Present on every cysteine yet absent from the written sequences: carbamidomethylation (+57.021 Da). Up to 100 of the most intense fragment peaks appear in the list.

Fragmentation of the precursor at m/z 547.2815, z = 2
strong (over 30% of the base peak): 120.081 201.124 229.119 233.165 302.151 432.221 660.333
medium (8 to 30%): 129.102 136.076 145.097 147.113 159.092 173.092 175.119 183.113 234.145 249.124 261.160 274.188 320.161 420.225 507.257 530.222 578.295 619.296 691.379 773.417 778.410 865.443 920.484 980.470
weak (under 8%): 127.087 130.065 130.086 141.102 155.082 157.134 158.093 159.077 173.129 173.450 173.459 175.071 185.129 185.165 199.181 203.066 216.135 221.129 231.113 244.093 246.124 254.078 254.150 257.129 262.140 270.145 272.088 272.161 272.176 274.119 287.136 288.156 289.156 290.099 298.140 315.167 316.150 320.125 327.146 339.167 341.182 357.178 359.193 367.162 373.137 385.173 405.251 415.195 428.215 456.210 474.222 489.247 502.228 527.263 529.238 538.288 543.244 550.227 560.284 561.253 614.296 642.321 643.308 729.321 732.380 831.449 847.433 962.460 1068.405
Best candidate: IDSSLASWSK
Reliability: very high
Modified residues: none
Elemental formula: C48H76N12O17
Error: +3.0 ppm
Cleavages seen: 9 of 9
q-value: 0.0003
From protein: Autotransporter domain-containing protein (HMPREF0397_1624, D5REI9)
Position in protein: 1046-1055
Organism: Fusobacterium nucleatum
Stretches of unproven order: none
Assigned peaks: y1-H2O at 129.102, y1-NH3 at 130.086, y1 at 147.113, imm W at 159.092, a2 at 201.124, y2-H2O at 216.135, b2 at 229.119, y2 at 234.145, int SLA-H2O at 254.150, int DSS-H2O at 272.088, int SLA at 272.161, a3 at 288.156, int DSS at 290.099, b3-H2O at 298.140, b3 at 316.150, int SSLA at 359.193, b4-H2O at 385.173, y3 at 420.225, y4-H2O at 489.247, y4 at 507.257, y5-H2O at 560.284, y5 at 578.295, y6 at 691.379, y7 at 778.410, y8-H2O at 847.433, y8 at 865.443, y9-H2O at 962.460, y9 at 980.470

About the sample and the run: Species sampled: Fusobacterium nucleatum subsp. nucleatum ATCC 23726. Sample details: strain: ATCC 23726; material: cells; genome: NZ_CP028109.1. Proteolysis: trypsin. Instrument used: Orbitrap Fusion. Fragmentation used: HCD.